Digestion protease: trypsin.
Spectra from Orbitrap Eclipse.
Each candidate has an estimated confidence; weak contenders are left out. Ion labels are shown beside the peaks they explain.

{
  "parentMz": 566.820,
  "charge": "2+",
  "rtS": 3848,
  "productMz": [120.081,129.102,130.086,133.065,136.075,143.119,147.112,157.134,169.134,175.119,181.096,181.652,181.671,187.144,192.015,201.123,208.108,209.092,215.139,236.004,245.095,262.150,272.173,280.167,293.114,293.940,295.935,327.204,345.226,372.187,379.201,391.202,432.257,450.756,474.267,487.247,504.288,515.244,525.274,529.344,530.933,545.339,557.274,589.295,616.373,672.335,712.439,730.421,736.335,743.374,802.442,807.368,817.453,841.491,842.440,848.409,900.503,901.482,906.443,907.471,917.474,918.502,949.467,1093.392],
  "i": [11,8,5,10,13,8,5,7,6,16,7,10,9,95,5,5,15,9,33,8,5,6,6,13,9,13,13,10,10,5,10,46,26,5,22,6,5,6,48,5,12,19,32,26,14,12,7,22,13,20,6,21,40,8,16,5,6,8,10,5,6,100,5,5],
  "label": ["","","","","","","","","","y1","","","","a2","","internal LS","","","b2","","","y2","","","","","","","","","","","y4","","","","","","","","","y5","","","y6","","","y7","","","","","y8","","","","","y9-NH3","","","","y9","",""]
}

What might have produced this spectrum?
TLTSNALGLSR
Chance of being right: 99%
Competing matches: none in contention
Looks chimeric with: ITDNALIPM(ox)K (2+, m/z 566.31): y1 147.11, y3 391.20, y4 504.29, b5 515.24, y8 917.47